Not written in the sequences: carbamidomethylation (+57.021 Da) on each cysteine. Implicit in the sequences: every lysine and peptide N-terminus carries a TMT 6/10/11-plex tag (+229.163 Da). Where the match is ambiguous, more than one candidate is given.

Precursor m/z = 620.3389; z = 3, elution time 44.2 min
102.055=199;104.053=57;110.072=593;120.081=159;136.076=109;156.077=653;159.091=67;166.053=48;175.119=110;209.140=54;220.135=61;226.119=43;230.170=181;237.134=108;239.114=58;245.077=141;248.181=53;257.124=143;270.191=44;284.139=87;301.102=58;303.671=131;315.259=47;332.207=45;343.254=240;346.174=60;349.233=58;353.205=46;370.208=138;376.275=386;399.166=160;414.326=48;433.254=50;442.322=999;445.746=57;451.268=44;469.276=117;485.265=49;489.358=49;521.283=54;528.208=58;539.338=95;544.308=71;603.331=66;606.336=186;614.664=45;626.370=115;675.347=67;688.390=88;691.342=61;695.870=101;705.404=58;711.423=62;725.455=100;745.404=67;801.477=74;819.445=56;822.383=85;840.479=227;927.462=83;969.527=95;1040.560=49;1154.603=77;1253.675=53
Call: LVPWDEANVHVLTH (0.99)
Molecular formula: C83[13C]4H132N21[15N]O23
Calculated monoisotopic mass: 1857.9940 Da
Mass error: +0.5 ppm
Intensity explained: 70%
Backbone bonds with an ion: 12 of 13
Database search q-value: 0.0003
Protein: Branched-chain-amino-acid aminotransferase (ilvE, A0A6P1ZGY0)
Residues: 14-27
Taxon: Oceanidesulfovibrio marinus
Measured neutral mass: 1857.995 Da
Cleavage: one end was not made by the enzyme
Ion assignments:
102.06,imm E
110.07,imm H
156.08,y(1)+
159.09,imm W
209.14,int. VH-CO
230.17,whole tag
237.13,int. VH
239.11,y(2)-H2O+
245.08,int. DE
257.12,y(2)+
284.14,int. PW
303.67,y(5)++
315.26,a(1)+
343.25,b(1)+
353.21,y(6)++
370.21,y(3)+
399.17,int. PWD
414.33,a(2)+
442.32,b(2)+
445.75,y(8)++
451.27,y(4)-H2O+
469.28,y(4)+
528.21,int. PWDE
606.34,y(5)+
614.66,prec-NH3+++
695.87,b(10)++
705.40,y(6)+
725.46,b(4)+
745.40,b(11)++
819.45,y(7)+
840.48,b(5)+
969.53,b(6)+
1040.56,b(7)+
1154.60,b(8)+
1253.68,b(9)+

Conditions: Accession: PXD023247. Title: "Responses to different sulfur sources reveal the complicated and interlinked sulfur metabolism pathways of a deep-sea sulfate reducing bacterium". Sample source (organism): Oceanidesulfovibrio marinus. Conditions of this sample: run type: fraction series; strain: CS1; material: cells. The sample was digested using trypsin. Precursors were fragmented using HCD; instrument: Q Exactive Plus.